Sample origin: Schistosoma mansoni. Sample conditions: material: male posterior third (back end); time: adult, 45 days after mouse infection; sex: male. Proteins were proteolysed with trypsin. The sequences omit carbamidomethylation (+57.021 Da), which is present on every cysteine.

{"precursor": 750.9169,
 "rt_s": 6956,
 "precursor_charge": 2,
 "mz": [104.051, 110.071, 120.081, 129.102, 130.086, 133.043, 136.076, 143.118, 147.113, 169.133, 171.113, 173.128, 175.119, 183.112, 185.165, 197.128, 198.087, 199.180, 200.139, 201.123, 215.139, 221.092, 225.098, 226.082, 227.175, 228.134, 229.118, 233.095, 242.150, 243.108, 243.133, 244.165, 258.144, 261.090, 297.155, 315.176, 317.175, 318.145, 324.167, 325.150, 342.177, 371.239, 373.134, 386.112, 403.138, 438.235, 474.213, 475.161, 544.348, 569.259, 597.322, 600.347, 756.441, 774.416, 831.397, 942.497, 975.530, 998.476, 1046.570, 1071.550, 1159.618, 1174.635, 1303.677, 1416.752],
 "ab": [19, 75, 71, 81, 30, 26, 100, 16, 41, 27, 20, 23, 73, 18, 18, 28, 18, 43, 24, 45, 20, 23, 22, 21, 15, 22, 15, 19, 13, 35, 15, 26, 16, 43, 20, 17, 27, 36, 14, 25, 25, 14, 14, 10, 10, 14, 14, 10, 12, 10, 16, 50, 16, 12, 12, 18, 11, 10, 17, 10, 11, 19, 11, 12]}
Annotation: 147.113: y1; 544.348: y5; 975.530: y9; 1046.570: y10; 243.108: b2; 342.177: b3; 129.102: y1-H2O; 130.086: y1-NH3; 225.098: b2-H2O; 226.082: b2-NH3; 324.167: b3-H2O; 325.150: b3-NH3; 438.235: b4-NH3; 133.043: Imm-C(cam)
Assignment: QNVLAACSIANIVK
Posterior probability: 90%
Modified residues: only the fixed ones
Calculated monoisotopic mass: 1499.8130 Da
Error: +4.2 ppm
Share of listed intensity explained: 23%
Bond coverage: 6 of 13
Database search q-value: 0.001
Protein match: T-complex protein 1 subunit alpha (A0A3Q0KCS6)
Protein's organism: Schistosoma mansoni
Measured neutral mass: 1499.819 Da